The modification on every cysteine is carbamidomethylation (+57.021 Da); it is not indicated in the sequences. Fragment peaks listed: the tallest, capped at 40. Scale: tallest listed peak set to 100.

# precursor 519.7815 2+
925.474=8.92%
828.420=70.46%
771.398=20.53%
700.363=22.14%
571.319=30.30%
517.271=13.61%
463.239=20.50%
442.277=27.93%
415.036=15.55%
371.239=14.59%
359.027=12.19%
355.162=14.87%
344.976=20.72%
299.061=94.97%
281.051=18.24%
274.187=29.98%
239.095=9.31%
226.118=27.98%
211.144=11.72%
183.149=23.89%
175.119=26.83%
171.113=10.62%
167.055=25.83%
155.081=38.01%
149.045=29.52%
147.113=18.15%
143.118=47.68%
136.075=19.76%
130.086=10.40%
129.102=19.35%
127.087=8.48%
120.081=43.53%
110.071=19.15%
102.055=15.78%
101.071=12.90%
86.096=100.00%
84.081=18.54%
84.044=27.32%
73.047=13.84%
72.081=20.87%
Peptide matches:
  LPGAEEAPVR, probability 0.99
Chemical formula: C45H75N13O15
Error: -2.0 ppm
Explained intensity: 54%
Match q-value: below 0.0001
From protein: Kinesin-like protein KIF7 (KIF7, Q2M1P5)
Residues: 8-17
Taxon: Homo sapiens
Neutral mass: 1037.548 Da
Order not fixed by the main ion series: none
Fragment annotation: 72.081 immonium V, 84.044 immonium E-H2O, 86.096 immonium L/I, 102.055 immonium E, 127.087 int. PG-CO, 155.081 int. PG, 175.119 y1, 183.149 a2, 211.144 b2, 226.118 int. PGA, 274.187 y2, 355.162 int. PGAE, 371.239 y3, 442.277 y4, 463.239 y9^2+, 571.319 y5, 700.363 y6, 771.398 y7, 828.420 y8, 925.474 y9

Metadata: Organisms in this study: Caenorhabditis elegans and Homo sapiens. Enzymatic digestion was performed using trypsin. Data were collected with HCD fragmentation on Q Exactive HF.